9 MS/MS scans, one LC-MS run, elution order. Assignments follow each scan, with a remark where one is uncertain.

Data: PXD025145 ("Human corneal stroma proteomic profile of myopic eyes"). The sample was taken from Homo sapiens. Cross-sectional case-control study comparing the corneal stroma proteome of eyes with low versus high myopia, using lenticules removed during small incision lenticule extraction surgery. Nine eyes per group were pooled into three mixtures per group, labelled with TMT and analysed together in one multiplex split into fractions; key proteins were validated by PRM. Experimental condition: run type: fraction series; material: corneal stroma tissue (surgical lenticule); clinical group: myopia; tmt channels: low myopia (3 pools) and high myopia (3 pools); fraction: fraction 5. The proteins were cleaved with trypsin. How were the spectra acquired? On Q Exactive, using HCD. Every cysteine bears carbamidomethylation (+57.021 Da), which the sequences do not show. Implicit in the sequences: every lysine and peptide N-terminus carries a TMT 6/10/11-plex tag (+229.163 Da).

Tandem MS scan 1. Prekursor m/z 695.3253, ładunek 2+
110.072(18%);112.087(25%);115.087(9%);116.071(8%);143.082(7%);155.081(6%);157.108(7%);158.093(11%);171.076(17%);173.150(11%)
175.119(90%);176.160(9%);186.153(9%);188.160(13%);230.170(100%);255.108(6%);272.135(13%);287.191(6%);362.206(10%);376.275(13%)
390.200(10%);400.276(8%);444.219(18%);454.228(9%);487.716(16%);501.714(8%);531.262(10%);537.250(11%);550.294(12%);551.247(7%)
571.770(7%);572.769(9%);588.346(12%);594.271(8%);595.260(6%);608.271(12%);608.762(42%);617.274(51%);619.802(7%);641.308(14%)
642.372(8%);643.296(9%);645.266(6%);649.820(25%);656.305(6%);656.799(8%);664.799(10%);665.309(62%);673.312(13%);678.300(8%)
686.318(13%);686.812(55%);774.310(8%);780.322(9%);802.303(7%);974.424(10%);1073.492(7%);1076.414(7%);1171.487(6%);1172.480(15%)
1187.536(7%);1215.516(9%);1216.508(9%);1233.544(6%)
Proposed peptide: CCTESLVNR plus a sodium ion in place of a proton (+21.982 Da), site not determined 0.40; or something unlisted 0.60
Matched peaks: 112.087 [immonium R-NH3] | 157.108 [y1-H2O] | 158.093 [y1-NH3] | 175.119 [y1] | 230.170 [whole tag] | 272.135 [y2-NH3] | 362.206 [a1] | 390.200 [b1] | 588.346 [y5] | 686.318 [prec-H2O++] | 686.812 [prec-NH3++] | 774.310 [a4] | 802.303 [b4]

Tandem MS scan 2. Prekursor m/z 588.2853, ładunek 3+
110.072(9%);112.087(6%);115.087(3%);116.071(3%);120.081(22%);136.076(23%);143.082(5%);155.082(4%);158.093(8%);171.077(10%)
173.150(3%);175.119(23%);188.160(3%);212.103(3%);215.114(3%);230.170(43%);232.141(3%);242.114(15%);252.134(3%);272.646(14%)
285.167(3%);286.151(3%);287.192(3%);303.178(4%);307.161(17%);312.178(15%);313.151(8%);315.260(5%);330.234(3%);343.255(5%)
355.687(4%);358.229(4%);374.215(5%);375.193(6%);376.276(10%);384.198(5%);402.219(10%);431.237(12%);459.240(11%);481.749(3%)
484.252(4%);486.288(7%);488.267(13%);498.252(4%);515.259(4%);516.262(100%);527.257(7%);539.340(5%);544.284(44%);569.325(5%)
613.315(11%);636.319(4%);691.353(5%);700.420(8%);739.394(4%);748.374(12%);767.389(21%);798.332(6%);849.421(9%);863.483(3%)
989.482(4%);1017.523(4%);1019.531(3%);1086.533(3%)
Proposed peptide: GDGGPPGM[Oxidation]TGFP[Oxidation]GAAGR 0.75; or something unlisted 0.25
Matched peaks: 112.087 [immonium R-NH3] | 115.087 [int AA-CO] | 120.081 [immonium F] | 143.082 [int AA] | 155.082 [int GP] | 158.093 [y1-NH3] | 171.077 [int P[Oxidation]G] | 175.119 [y1] | 212.103 [int GGP] | 215.114 [y2-NH3] | 230.170 [whole tag] | 232.141 [y2] | 242.114 [int P[Oxidation]GA] | 252.134 [int GPP] | 272.646 [y6++] | 285.167 [y3-H2O] | 286.151 [y3-NH3] | 287.192 [b1] | 303.178 [y3] | 313.151 [int P[Oxidation]GAA] | 374.215 [y4] | 402.219 [b2] | 431.237 [y5] | 459.240 [b3] | 488.267 [a4] | 498.252 [b4-H2O] | 516.262 [b4] | 527.257 [y6-NH3] | 544.284 [y6] | 613.315 [b5] | 691.353 [y7] | 739.394 [a7] | 748.374 [y8] | 767.389 [b7] | 849.421 [y9] | 989.482 [y11-CH4SO] | 1086.533 [y12-CH4SO]

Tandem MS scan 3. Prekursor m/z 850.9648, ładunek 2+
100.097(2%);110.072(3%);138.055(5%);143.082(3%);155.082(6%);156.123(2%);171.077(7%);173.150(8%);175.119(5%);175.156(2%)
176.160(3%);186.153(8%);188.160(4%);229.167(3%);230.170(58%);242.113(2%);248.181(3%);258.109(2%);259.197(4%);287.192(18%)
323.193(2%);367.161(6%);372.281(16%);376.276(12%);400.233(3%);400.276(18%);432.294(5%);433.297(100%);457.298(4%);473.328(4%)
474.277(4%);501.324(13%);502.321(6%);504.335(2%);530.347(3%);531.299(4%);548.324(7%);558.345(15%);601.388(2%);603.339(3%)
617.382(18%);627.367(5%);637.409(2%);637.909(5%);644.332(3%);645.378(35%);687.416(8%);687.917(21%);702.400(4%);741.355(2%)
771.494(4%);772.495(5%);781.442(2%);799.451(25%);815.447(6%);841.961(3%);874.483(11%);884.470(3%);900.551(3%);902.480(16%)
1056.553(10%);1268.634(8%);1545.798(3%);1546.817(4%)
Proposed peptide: GLTGSP[Oxidation]GSPGPDGK 0.70; or something unlisted 0.30
Matched peaks: 143.082 [int P[Oxidation]G-CO] | 155.082 [int PG] | 171.077 [int P[Oxidation]G] | 230.170 [whole tag] | 242.113 [int GSP] | 258.109 [int GSP[Oxidation]] | 259.197 [a1] | 287.192 [b1] | 367.161 [int PGPD] | 372.281 [a2] | 376.276 [y1] | 400.276 [b2] | 433.297 [y2] | 473.328 [a3] | 501.324 [b3] | 530.347 [a4] | 531.299 [y3-NH3] | 548.324 [y3] | 558.345 [b4] | 617.382 [a5] | 627.367 [b5-H2O] | 645.378 [b5] | 702.400 [y5] | 781.442 [y6-H2O] | 799.451 [y6] | 815.447 [b7] | 841.961 [prec-H2O++] | 874.483 [a8] | 884.470 [b8-H2O] | 902.480 [b8] | 1056.553 [b10] | 1268.634 [b12]

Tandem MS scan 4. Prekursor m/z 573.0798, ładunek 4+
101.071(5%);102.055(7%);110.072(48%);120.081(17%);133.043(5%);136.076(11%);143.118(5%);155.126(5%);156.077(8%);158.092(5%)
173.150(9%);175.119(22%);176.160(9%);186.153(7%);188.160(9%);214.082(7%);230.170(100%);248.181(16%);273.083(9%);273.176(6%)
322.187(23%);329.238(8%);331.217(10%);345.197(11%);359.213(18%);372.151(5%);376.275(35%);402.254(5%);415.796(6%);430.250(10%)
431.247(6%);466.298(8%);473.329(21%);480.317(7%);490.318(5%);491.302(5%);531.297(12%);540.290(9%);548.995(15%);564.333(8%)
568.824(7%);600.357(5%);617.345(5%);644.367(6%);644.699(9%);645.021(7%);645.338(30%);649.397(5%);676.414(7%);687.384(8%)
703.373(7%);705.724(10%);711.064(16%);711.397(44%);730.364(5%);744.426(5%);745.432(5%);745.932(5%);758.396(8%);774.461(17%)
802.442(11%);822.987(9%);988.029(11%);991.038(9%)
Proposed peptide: EATNPPVIQEEKPK and a sodium ion in place of a proton (+21.982 Da), position not fixed by the fragments 0.90
Matched peaks: 101.071 [immonium Q] | 102.055 [immonium E] | 230.170 [whole tag] | 331.217 [a1] | 359.213 [b1] | 376.275 [y1] | 402.254 [a2] | 415.796 [y3++] | 430.250 [b2] | 473.329 [y2] | 480.317 [y4++] | 531.297 [b3] | 548.995 [y10+++] | 568.824 [prec-NH3++++] | 617.345 [a4] | 644.367 [y13+++] | 644.699 [y13+++ M+1] | 645.338 [b4] | 774.461 [y9++] | 822.987 [y10++]

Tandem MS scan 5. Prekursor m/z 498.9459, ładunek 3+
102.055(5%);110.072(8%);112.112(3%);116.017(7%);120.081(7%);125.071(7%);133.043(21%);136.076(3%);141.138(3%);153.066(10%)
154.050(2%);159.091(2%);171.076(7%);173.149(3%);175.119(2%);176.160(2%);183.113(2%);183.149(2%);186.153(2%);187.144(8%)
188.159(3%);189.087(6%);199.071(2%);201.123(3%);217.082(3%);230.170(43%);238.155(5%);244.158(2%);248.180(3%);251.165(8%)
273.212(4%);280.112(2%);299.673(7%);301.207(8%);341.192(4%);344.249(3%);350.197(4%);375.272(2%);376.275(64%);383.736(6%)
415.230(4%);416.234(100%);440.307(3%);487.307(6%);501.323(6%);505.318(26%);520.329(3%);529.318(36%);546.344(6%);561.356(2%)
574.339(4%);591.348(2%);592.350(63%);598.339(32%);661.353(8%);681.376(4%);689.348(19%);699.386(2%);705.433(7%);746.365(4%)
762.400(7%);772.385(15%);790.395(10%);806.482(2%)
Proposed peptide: ADICTLSEK 0.99
Calculated mass: 1493.8165 Da
Mass error: -0.4 ppm
Explained intensity: 72%
Cleavages seen: 8 of 8
Matched peaks: 102.055 [immonium E] | 133.043 [immonium C(cam)] | 183.113 [int LS-H2O] | 189.087 [int SE-CO] | 199.071 [int SE-H2O] | 201.123 [int LS] | 217.082 [int SE] | 230.170 [whole tag] | 244.158 [y2-H2O++] | 273.212 [a1] | 301.207 [b1] | 376.275 [y1] | 416.234 [b2] | 487.307 [y2-H2O] | 501.323 [a3] | 505.318 [y2] | 529.318 [b3] | 574.339 [y3-H2O] | 592.350 [y3] | 661.353 [a4] | 689.348 [b4] | 705.433 [y4] | 762.400 [a5] | 772.385 [b5-H2O] | 790.395 [b5] | 806.482 [y5]

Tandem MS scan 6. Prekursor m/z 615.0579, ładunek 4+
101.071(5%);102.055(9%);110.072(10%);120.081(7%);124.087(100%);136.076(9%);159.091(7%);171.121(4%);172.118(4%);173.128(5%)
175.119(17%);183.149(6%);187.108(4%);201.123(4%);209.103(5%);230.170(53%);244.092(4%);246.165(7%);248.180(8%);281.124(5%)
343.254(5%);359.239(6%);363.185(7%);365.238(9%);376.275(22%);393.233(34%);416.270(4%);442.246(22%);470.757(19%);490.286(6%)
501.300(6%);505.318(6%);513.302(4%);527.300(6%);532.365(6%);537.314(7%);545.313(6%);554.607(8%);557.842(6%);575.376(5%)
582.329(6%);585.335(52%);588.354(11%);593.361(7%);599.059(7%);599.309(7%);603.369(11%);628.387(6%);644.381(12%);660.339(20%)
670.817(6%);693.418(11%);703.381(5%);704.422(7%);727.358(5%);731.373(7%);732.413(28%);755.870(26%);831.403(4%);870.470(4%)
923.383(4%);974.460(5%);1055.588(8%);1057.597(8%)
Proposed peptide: YPIEHGIITNWDDM[Oxidation]EK with a sodium ion in place of a proton (+21.982 Da); the site is not settled 0.35; or something unlisted 0.65
Matched peaks: 102.055 [immonium E] | 110.072 [immonium H] | 136.076 [immonium Y] | 159.091 [immonium W] | 230.170 [whole tag] | 365.238 [a1] | 376.275 [y1] | 393.233 [b1] | 490.286 [b2] | 527.300 [y2] | 575.376 [a3] | 599.059 [prec-CH4SO++++] | 599.309 [prec-CH4SO++++ M+1] | 603.369 [b3] | 704.422 [a4] | 732.413 [b4]

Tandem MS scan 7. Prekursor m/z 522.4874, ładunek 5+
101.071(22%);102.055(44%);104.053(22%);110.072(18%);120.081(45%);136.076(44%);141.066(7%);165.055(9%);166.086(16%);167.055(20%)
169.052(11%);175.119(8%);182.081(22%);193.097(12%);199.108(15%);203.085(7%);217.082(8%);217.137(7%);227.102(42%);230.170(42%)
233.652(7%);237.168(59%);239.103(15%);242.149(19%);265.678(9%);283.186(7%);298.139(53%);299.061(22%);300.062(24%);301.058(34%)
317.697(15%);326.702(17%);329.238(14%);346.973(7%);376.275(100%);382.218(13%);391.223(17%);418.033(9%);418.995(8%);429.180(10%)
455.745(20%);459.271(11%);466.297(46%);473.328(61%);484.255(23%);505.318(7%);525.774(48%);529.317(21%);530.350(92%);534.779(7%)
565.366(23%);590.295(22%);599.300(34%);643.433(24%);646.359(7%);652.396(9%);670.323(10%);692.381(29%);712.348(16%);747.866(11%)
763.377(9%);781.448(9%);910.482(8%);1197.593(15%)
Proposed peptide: VHVSEEGTEPEAMLQVLGPK 0.99
Calculated mass: 2607.3984 Da
Mass error: +0.9 ppm
Explained intensity: 71%
Cleavages seen: 15 of 19
Matched peaks: 101.071 [immonium Q] | 102.055 [immonium E] | 104.053 [immonium M] | 110.072 [immonium H] | 199.108 [int EP-CO] | 203.085 [int AM] | 217.082 [int SE] | 227.102 [int EP] | 230.170 [whole tag] | 233.652 [b2++] | 237.168 [y2++] | 242.149 [int LQ] | 265.678 [y3++] | 283.186 [b3++] | 298.139 [int PEA] | 317.697 [b4-H2O++] | 326.702 [b4++] | 329.238 [b1] | 376.275 [y1] | 382.218 [b5-H2O++] | 391.223 [b5++] | 429.180 [int PEAM] | 455.745 [b6++] | 466.297 [b2] | 473.328 [y2] | 484.255 [b7++] | 525.774 [b8-H2O++] | 530.350 [y3] | 534.779 [b8++] | 565.366 [b3] | 590.295 [b9-H2O++] | 599.300 [b9++] | 643.433 [y4] | 652.396 [b4] | 670.323 [int PEAMLQ] | 712.348 [b11++] | 747.866 [b12++] | 910.482 [b6] | 1197.593 [b9]

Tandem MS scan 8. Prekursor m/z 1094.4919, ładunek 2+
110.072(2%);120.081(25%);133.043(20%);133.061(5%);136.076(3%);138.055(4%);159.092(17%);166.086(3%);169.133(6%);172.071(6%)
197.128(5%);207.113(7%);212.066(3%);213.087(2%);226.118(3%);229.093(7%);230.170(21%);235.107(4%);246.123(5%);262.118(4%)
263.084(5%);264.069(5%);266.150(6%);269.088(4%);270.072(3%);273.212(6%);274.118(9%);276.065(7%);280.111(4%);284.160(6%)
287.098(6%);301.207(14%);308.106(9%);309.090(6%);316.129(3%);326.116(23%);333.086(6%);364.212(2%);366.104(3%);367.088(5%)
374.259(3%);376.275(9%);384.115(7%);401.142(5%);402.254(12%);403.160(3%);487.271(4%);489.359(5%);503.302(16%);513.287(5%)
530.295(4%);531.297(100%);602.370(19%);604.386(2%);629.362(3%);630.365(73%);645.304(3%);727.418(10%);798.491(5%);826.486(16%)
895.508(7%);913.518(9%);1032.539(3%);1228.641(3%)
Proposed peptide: ATEVPVSWESFNNGDCF 0.99
Calculated mass: 2186.9782 Da
Mass error: -4.1 ppm
Explained intensity: 84%
Cleavages seen: 10 of 16
Matched peaks: 120.081 [immonium F] | 133.043 [immonium C(cam)] | 159.092 [immonium W] | 166.086 [y1] | 169.133 [int VP-CO] | 172.071 [int NG] | 197.128 [int VP] | 207.113 [int SF-CO] | 229.093 [int NN] | 230.170 [whole tag] | 235.107 [int SF] | 246.123 [int SW-CO] | 262.118 [int FN] | 266.150 [int PVS-H2O] | 273.212 [a1] | 274.118 [int SW] | 276.065 [int DC] | 284.160 [int PVS] | 287.098 [int NGD] | 301.207 [b1] | 308.106 [y2-H2O] | 316.129 [int WE] | 326.116 [y2] | 333.086 [int GDC] | 374.259 [a2] | 401.142 [int NNGD] | 402.254 [b2] | 403.160 [int SWE] | 503.302 [a3] | 513.287 [b3-H2O] | 531.297 [b3] | 602.370 [a4] | 630.365 [b4] | 727.418 [b5] | 798.491 [a6] | 826.486 [b6] | 895.508 [b7-H2O] | 913.518 [b7] | 1228.641 [b9]

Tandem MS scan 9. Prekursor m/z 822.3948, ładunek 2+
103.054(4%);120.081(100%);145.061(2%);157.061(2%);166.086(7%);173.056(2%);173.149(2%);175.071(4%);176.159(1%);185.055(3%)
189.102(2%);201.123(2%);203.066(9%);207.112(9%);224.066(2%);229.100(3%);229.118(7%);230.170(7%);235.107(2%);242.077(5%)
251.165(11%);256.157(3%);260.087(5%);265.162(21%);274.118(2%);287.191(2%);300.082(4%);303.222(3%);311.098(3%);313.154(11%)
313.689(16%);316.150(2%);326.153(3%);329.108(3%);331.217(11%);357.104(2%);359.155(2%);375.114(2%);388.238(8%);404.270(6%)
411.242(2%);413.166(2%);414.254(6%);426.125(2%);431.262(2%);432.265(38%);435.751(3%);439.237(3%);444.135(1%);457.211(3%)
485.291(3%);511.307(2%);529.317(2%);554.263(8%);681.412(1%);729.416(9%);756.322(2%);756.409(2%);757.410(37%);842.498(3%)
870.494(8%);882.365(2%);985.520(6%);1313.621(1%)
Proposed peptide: TTPPMLDSDGSFF 0.99
Calculated mass: 1642.7752 Da
Mass error: -0.1 ppm
Explained intensity: 75%
Cleavages seen: 9 of 12
Matched peaks: 120.081 [immonium F] | 145.061 [int GS] | 166.086 [y1] | 173.056 [int DG] | 175.071 [int DS-CO] | 185.055 [int DS-H2O] | 201.123 [int LD-CO] | 203.066 [int DS] | 207.112 [int SF-CO] | 229.100 [int PM] | 229.118 [int LD] | 230.170 [whole tag] | 235.107 [int SF] | 242.077 [int SDG-H2O] | 260.087 [int SDG] | 303.222 [a1] | 313.154 [y2] | 316.150 [int LDS] | 326.153 [int PPM] | 331.217 [b1] | 375.114 [int DSDG] | 404.270 [a2] | 414.254 [b2-H2O] | 432.265 [b2] | 439.237 [int PPML] | 457.211 [y4] | 511.307 [b3-H2O] | 529.317 [b3] | 554.263 [int PPMLD] | 729.416 [a5] | 757.410 [b5] | 842.498 [a6] | 870.494 [b6] | 985.520 [b7] | 1313.621 [b11-H2O]